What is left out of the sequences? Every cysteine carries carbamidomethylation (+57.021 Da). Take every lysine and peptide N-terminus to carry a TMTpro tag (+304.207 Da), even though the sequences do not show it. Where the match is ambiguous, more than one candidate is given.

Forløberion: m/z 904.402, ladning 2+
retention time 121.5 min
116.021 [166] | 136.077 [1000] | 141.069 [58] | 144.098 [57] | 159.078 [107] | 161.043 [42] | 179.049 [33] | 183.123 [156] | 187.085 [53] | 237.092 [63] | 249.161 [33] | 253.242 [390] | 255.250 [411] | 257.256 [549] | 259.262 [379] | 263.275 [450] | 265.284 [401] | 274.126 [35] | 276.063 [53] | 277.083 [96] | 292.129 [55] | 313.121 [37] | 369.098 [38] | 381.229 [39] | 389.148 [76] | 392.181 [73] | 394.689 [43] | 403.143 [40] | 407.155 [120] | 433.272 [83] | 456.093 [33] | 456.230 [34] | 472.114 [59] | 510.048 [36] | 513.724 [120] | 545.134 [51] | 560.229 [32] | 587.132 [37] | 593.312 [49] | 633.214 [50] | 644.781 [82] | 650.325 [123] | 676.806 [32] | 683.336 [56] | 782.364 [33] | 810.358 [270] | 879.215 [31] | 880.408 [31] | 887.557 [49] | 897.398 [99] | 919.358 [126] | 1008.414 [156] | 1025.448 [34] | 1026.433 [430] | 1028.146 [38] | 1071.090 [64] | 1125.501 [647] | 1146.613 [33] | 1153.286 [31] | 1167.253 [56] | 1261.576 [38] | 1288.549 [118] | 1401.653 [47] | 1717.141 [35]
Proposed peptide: QCGCSEVYLDCL
Conf.: 99%
Molecular formula: C68[13C]7H119N17[15N]2O26S3; Monoisotopic mass: 1806.7911 Da; Cleavages seen: 10 of 11; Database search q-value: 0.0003; Organism: Cricetulus griseus; Observed mass: 1806.789 Da; Specificity: one end was not made by the enzyme
Assigned peaks:
* 136.077 = immonium Y
* 292.129 = y2
* 389.148 = y3-H2O
* 392.181 = EVY internal
* 407.155 = y3
* 433.272 = b1
* 593.312 = b2
* 650.325 = b3
* 782.364 = y6
* 810.358 = b4
* 897.398 = b5
* 1008.414 = b6-H2O
* 1026.433 = b6
* 1125.501 = b7
* 1288.549 = b8
* 1401.653 = b9

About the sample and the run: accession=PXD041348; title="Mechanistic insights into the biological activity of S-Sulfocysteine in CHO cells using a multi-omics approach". The origin of the sample is Cricetulus griseus. The study examines how S-sulfocysteine, a cysteine derivative used in feeds, is taken up and metabolized by antibody-producing CHO-K1 GS cells during a fed-batch process. Cells fed cysteine or S-sulfocysteine were sampled over culture days for metabolomics and TMT-based proteomics. These runs are high-pH fractions of one TMT-multiplexed day-10 proteome sample. The proteins had been digested by trypsin. Acquired on timsTOF Pro.